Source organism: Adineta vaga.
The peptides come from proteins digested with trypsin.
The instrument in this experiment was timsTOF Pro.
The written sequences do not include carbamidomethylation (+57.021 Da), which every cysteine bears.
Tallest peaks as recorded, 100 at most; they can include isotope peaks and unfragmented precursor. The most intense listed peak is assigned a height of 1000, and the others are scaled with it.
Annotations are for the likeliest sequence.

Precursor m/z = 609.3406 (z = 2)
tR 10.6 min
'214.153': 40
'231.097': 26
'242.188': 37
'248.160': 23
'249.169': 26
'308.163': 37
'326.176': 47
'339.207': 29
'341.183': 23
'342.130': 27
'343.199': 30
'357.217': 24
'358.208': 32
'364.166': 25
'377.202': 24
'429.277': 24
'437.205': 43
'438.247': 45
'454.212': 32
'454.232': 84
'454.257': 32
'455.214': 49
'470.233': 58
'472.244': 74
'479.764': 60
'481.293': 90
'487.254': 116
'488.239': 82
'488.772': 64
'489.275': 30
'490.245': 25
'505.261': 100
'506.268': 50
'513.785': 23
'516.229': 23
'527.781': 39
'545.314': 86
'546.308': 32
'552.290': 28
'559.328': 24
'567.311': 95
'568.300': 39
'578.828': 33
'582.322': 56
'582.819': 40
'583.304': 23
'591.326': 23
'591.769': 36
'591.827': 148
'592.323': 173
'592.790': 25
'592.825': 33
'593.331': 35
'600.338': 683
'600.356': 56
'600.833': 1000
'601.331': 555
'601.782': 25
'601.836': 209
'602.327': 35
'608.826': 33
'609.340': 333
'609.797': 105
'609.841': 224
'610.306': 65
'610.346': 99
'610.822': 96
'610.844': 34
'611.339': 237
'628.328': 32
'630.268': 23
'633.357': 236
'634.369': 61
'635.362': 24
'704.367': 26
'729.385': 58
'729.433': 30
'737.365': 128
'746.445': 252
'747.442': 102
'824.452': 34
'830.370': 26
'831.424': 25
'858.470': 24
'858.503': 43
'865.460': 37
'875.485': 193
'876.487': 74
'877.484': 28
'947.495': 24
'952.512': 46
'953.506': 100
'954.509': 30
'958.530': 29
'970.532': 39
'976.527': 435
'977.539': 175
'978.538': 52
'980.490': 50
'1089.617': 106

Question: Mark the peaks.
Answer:
a2	214.153
internal-TE	231.097
internal-LK	242.188
y2	248.160
b3-NH3	326.176
b3	343.199
b6++	357.217
y3	377.202
y7++	438.247
b4-H2O	454.232
b4-NH3	455.214
b4	472.244
y8-H2O++	479.764
y4-H2O	487.254
y4-NH3	488.239
y8++	488.772
y8++ M+1	489.275
y4	505.261
y4 M+1	506.268
b9-NH3++	527.781
y9++	545.314
b5-H2O	567.311
b5-NH3	568.300
precursor-H2O++	600.338
precursor-NH3++	600.833
precursor-NH3++ M+1	601.331
precursor-NH3++ M+2	601.836
precursor++	609.340
precursor++ M+1	609.841
precursor++ M+2	610.346
precursor++ M+3	610.844
y5	633.357
y6	746.445
y6 M+1	747.442
b7-NH3	824.452
y7-NH3	858.470
y7	875.485
y7 M+1	876.487
y7 M+2	877.484
b8-H2O	952.512
b8-NH3	953.506
b8-NH3 M+1	954.509
y8-H2O	958.530
b8	970.532
y8	976.527
y8 M+1	977.539
y8 M+2	978.538
y9	1089.617

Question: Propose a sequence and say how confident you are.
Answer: QITELKQETK
Assignment confidence: very high, 99%

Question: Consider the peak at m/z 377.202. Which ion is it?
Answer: The ion y3 accounts for m/z 377.202: the last 3 residues (ETK), charge 1+.